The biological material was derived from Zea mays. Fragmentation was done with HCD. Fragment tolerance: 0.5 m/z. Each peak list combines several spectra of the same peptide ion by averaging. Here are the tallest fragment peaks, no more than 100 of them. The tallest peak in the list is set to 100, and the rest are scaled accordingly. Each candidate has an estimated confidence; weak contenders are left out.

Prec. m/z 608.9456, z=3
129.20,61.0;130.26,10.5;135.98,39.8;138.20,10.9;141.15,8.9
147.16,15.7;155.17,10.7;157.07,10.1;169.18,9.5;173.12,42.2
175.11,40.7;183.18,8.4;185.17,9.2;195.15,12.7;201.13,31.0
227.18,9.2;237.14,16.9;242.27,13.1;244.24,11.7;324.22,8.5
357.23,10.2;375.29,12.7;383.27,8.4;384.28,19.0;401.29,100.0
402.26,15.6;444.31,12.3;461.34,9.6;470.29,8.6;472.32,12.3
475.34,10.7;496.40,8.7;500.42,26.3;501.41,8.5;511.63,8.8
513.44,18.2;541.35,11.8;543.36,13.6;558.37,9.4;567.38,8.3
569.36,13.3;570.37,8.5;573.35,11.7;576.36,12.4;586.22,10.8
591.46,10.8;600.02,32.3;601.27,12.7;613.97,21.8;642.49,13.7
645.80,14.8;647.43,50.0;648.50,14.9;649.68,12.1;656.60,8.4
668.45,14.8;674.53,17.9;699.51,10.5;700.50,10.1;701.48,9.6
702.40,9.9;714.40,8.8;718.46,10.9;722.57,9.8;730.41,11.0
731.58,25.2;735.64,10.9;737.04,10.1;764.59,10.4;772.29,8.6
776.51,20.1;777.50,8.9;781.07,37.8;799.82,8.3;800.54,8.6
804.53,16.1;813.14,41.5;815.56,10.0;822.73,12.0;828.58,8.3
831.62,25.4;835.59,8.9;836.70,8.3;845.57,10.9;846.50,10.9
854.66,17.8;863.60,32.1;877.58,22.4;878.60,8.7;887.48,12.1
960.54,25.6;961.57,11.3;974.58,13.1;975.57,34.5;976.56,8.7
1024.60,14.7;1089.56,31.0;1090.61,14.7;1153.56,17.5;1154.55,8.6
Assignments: y1 +R = 175.11; y3 +PE = 401.29; y4 +V = 500.42; y5 +F = 647.43; y6 +E = 776.51; y7 +T = 877.58; y8 +M[Oxidation] = 1024.60; y9 +E = 1153.56; y10++ +H = 645.80; y11++ +G = 674.53; y12++ +N = 731.58; y13++ +Y = 813.14; y14++ +T = 863.60; b2 +VT = 201.13; y3-H2O = 383.27; a2 = 173.12; immonium Y = 135.98; y3 isotope = 402.26; y4 isotope = 501.41; y5 isotope = 648.50; y6 isotope = 777.50; y7 isotope = 878.60; y9 isotope = 1154.55
Leading candidate: VTYNGHEM[Oxidation]TEFVPER - 0.99
Modified residues: oxidation on M8
Calculated mass: 1823.8148 Da
Share of listed intensity explained: 37%
Bonds covered: 13 of 14
Order not shown by the fragments: P13-E14